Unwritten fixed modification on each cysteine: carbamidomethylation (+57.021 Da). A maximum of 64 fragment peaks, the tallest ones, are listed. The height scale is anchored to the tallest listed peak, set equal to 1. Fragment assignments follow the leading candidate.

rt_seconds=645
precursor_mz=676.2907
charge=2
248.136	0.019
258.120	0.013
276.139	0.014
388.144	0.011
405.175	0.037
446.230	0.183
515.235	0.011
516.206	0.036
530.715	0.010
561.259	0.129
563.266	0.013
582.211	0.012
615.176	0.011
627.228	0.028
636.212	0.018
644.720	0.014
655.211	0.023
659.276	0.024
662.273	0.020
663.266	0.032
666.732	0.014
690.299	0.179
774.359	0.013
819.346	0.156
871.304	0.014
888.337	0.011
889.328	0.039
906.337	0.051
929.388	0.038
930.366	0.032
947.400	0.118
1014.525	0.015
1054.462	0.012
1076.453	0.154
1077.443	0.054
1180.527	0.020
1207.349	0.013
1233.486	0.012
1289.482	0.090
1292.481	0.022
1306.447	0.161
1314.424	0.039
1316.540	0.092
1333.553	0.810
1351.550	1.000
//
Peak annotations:
248.136 → a2
258.120 → b2-H2O
276.139 → b2
388.144 → b3-NH3
405.175 → b3
446.230 → y4
516.206 → b4-NH3
561.259 → y5
662.273 → b5
690.299 → y6
819.346 → y7
888.337 → b7-H2O
889.328 → b7-NH3
906.337 → b7
929.388 → y8-H2O
930.366 → y8-NH3
947.400 → y8
1076.453 → y9
Best hit: QFEQEEDPSSR
Confidence: 0.99
Could also be: none
Calculated mass: 1350.5688 Da
Intensity explained: 32%
Backbone bonds with an ion: 6 of 10
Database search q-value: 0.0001
From protein: Protein phosphatase PP2A regulatory subunit B (PDIGIT_LOCUS4579, A0A9W4XK77)

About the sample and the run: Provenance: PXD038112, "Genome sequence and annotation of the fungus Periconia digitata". Sample organism: Periconia digitata. Conditions of this sample: strain: Y3 (CNCM I-4278); material: mycelium. Digestion of the proteins employed trypsin. Measurements were performed with timsTOF Pro as the instrument.